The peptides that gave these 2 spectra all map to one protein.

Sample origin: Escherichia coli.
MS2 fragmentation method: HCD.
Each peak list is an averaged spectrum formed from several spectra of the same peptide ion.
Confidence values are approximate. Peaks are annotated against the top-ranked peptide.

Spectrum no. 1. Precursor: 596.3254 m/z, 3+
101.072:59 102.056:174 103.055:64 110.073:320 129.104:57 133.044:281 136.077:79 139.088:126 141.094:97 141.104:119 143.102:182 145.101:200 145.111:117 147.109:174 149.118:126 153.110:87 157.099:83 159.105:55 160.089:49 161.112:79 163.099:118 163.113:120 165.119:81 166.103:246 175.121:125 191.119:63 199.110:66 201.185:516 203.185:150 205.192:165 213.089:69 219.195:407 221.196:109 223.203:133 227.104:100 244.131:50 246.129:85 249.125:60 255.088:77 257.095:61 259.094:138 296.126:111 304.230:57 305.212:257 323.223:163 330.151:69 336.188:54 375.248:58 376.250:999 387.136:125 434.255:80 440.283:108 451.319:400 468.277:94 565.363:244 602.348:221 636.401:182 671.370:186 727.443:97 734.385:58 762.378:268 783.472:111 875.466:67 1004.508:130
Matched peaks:
102.056,immonium E
133.044,immonium C(cam)
305.212,whole tag
376.250,b1+
387.136,internal-PEC[+57.0215]
451.319,y1+
565.363,y2+
602.348,b3+
636.401,y3+
734.385,a4+
762.378,b4+
783.472,y4+
875.466,b5+
1004.508,b6+
Possible identities:
1) [+304.2054]-APEC[+57.0215]IEFANK[+304.2054], 0.99

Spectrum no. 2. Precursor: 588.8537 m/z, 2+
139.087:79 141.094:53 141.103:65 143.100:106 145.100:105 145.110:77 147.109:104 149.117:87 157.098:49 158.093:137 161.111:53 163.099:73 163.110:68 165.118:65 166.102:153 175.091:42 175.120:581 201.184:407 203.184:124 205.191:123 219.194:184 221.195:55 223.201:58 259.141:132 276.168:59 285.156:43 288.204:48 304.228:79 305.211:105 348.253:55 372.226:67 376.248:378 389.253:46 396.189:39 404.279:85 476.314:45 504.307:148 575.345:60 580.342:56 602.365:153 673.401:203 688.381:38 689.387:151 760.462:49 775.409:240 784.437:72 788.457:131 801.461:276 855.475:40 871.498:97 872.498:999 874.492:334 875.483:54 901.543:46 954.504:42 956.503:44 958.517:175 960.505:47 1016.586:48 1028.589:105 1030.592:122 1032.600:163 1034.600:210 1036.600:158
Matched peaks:
158.093,y1-NH3+
175.120,y1+
259.141,y2-NH3+
276.168,y2+
285.156,internal-AGGV
305.211,whole tag
348.253,a1+
372.226,y3-NH3+
376.248,b1+
389.253,y3+
476.314,a2+
504.307,b2+
575.345,b3+
580.342,precursor-NH3++
602.365,y6+
673.401,y7+
689.387,b5+
760.462,a6+
784.437,y8-NH3+
788.457,b6+
801.461,y8+
901.543,b7+
Possible identities:
1) [+304.2054]-AQAGGVLTR, 0.99

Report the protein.
3,4-dihydroxy-2-butanone 4-phosphate synthase (ribB, P0A7J0).

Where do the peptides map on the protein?
AQAGGVLTR (142-150), APECIEFANK (185-194).

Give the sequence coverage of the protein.
The peptides include 19 of the 217 residues of the protein (9%).